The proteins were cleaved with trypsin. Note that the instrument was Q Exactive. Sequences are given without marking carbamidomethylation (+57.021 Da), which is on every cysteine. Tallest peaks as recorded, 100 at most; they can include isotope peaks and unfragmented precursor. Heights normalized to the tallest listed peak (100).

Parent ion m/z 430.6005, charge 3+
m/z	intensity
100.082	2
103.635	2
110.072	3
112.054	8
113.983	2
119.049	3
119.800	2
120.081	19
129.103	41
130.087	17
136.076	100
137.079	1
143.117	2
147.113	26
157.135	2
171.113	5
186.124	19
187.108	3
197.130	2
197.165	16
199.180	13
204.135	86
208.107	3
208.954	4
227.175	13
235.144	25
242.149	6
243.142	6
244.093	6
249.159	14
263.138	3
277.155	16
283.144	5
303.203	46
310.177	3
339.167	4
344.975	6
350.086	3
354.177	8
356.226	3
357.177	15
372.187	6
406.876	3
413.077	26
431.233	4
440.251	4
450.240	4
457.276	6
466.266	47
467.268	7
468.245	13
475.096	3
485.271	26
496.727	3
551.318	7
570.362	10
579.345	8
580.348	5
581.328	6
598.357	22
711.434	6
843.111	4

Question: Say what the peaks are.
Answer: 147.11 (y1 +K), 204.14 (y2 +G), 303.20 (y3 +V), 466.27 (y4 +Y), 579.35 (y5 +I), 243.14 (b2 +KN), 372.19 (b3 +E), 485.27 (b4 +L), 598.36 (b5 +L), 711.43 (b6 +L), 356.23 (b6^2), 129.10 (y1-H2O), 130.09 (y1-NH3), 186.12 (y2-H2O), 187.11 (y2-NH3), 354.18 (b3-H2O), 468.25 (b4-NH3), 581.33 (b5-NH3), 457.28 (a4), 570.36 (a5), 199.18 (int LL-CO), 227.18 (int LL), 235.14 (int YV-CO), 244.09 (int NE), 249.16 (int IY-CO), 263.14 (int YV), 277.16 (int IY), 339.17 (int NEL-H2O), 357.18 (int NEL), 136.08 (imm(Y)), 137.08 (imm(Y) M+1), 467.27 (y4 M+1), 580.35 (y5 M+1)

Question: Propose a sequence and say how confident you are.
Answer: KNELLLIYVGK
Conf.: 99%

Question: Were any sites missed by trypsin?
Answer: 1 found, after K1.

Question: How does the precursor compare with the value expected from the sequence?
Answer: Calc. m/z 430.5991, error +3.2 ppm.

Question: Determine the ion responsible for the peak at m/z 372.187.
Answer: The ion b3 accounts for m/z 372.187: the first 3 residues (KNE), charge 1+.

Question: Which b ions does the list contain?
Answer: b2, b3, b4, b5 and b6.